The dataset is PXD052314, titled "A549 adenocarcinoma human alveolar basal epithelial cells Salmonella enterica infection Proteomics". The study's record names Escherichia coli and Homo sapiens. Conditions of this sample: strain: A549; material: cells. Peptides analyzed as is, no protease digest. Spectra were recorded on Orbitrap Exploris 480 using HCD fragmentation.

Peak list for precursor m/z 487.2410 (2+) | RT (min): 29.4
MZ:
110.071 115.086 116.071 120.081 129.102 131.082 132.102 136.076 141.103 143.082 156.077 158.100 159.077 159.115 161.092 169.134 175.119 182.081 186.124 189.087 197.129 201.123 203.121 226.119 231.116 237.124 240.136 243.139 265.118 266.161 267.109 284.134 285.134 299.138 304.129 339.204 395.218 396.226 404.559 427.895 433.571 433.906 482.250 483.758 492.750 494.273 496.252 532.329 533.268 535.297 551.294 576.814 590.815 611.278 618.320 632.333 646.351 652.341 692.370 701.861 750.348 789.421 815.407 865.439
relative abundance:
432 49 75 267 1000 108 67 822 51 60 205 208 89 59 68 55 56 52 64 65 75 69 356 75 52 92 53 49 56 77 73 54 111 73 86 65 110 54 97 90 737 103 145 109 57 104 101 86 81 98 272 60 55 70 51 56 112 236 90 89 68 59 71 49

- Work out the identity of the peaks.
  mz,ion
156.08,y1 +H
284.13,y2 +Q
494.27,y4 +PL
551.29,y5 +G
652.34,y6 +T
815.41,y7 +Y
159.08,b2 +GT
267.11,y2-NH3
304.13,b3-H2O
131.08,a2
339.20,internal PLQ
396.23,internal GPLQ
110.07,H immonium
136.08,Y immonium

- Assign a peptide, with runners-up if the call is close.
  GTYTGPLQH
Assignment confidence: 99%

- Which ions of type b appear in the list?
  b2.

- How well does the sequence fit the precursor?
  Calc. m/z 487.2405, error +1.0 ppm.

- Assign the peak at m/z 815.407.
  mz=815.407; ion=y7; description=the last 7 residues (YTGPLQH), charge 1+

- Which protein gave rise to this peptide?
  Cytosolic purine 5'-nucleotidase (NT5C2, P49902, Homo sapiens), residues 315 to 323.